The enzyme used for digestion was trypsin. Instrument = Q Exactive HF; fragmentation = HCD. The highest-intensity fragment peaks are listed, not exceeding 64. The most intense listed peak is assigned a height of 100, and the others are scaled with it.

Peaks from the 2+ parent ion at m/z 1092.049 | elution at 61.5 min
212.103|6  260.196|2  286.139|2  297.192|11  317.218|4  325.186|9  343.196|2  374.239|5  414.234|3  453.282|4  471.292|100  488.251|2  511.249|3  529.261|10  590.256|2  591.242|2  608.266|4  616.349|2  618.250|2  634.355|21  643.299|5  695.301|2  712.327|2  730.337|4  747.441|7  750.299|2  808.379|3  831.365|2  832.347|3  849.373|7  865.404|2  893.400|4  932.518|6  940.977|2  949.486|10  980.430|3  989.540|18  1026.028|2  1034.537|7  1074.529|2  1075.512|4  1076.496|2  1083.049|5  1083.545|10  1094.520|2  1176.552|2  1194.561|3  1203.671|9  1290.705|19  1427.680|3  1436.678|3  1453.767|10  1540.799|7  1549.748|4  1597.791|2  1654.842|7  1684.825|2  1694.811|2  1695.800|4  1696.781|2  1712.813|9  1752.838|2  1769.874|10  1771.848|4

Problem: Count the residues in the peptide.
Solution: Residues: 21.

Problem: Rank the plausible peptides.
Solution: DGIKDNSYSLTGGQLYPGGIK (very high, 99%)

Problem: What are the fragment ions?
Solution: 212.103 -> PGG internal; 260.196 -> y2; 286.139 -> b3; 317.218 -> y3; 325.186 -> PGGI internal; 374.239 -> y4; 414.234 -> b4; 471.292 -> y5; 511.249 -> b5-H2O; 529.261 -> b5; 634.355 -> y6; 643.299 -> b6; 712.327 -> b7-H2O; 730.337 -> b7; 747.441 -> y7; 865.404 -> a8; 893.400 -> b8; 932.518 -> y9; 940.977 -> y18-NH3++; 949.486 -> y18++; 980.430 -> b9; 989.540 -> y10; 1026.028 -> y20-NH3++; 1034.537 -> y20++; 1075.512 -> b10-H2O; 1076.496 -> b10-NH3; 1083.049 -> precursor-H2O++; 1083.545 -> precursor-NH3++; 1176.552 -> b11-H2O; 1194.561 -> b11; 1203.671 -> y12; 1290.705 -> y13; 1453.767 -> y14; 1540.799 -> y15; 1549.748 -> b15; 1654.842 -> y16; 1684.825 -> a16; 1694.811 -> b16-H2O; 1695.800 -> b16-H2O 13C; 1712.813 -> b16; 1752.838 -> y17-NH3; 1769.874 -> y17

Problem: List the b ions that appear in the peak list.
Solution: b3, b4, b5, b6, b7, b8, b9, b11, b15 and b16.

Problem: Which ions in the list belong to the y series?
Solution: y2, y3, y4, y5, y6, y7, y9, y10, y12, y13, y14, y15, y16, y17, y18 and y20.

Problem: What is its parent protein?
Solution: Outer membrane protein (PBR_0606, D8DZK0), residues 826 to 846.